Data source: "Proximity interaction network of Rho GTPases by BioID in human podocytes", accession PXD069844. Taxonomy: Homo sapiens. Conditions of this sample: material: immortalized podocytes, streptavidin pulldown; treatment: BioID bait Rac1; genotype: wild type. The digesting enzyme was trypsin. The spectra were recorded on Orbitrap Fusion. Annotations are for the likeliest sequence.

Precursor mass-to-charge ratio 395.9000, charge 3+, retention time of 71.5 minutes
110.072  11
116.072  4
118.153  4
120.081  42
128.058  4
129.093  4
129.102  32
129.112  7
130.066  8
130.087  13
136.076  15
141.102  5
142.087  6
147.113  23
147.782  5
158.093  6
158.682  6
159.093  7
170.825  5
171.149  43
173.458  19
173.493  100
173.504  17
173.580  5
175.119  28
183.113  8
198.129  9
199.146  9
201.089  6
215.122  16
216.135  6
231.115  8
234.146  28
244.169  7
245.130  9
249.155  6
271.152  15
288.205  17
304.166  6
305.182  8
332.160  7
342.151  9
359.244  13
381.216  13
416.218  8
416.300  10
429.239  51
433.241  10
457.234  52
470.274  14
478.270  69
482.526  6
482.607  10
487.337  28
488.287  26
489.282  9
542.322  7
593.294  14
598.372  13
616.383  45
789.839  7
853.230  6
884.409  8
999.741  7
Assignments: 129.102 y1-18, 129.112 a1, 130.087 y1-17, 147.113 y1, 159.093 imm. W, 244.169 y4(2+), 271.152 b2, 416.300 y3, 429.239 a3, 433.241 b7-18(2+), 457.234 b3, 470.274 EALR internal, 487.337 y4, 598.372 y5-18, 616.383 y5
Top candidate: RNWIEALRK, 0.99
Theoretical neutral mass: 1184.6778 Da; Backbone bonds with an ion: 6 of 8; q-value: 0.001; Taxon: Homo sapiens; Precursor neutral mass: 1184.678 Da; Residues whose order the peaks leave open: R1-N2, L7-R8